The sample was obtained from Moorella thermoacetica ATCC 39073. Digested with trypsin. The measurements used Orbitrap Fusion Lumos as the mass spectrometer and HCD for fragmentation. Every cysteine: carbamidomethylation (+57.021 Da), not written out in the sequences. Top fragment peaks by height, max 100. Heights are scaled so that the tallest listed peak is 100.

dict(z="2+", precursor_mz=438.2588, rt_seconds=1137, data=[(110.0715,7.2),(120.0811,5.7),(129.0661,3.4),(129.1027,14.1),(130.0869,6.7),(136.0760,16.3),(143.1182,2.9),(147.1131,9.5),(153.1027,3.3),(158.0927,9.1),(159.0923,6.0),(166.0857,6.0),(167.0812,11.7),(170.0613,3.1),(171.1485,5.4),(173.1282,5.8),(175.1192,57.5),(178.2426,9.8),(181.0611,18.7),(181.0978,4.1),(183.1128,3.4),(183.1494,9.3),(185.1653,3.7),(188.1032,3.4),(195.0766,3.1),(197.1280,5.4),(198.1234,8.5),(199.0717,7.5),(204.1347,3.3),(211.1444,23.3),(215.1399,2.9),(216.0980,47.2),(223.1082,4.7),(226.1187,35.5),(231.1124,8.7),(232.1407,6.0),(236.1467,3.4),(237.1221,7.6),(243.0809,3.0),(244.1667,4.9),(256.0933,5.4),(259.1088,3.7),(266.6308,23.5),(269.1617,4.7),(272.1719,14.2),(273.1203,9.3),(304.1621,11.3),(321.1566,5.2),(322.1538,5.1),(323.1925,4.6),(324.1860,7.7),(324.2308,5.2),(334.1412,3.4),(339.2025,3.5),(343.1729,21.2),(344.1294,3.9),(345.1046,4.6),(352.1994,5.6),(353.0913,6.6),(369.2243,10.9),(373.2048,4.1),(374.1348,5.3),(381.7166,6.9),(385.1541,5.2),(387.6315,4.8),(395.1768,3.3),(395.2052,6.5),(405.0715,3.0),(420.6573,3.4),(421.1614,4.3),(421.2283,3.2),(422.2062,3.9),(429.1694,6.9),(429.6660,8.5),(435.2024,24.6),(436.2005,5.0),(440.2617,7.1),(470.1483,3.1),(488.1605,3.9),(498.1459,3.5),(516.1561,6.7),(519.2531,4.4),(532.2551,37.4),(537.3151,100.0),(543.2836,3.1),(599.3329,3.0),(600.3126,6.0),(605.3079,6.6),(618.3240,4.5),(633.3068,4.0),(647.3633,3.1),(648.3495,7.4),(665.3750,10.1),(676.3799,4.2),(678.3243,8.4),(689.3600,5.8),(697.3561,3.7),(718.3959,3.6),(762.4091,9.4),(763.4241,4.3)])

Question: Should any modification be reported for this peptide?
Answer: The answer is no.

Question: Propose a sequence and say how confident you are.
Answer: IPQPAPPR - 99%

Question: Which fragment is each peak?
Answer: 158.0927 y1-NH3, 175.1192 y1, 183.1494 a2, 211.1444 b2, 269.1617 y5^2+, 272.1719 y2, 339.2025 b3, 352.1994 y3-NH3, 369.2243 y3, 373.2048 y7-NH3^2+, 381.7166 y7^2+, 440.2617 y4, 537.3151 y5, 648.3495 y6-NH3, 665.3750 y6

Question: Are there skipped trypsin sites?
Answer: No missed cleavages.

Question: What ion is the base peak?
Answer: m/z 537.3151, ion y5, the last 5 residues (PAPPR), charge 1+.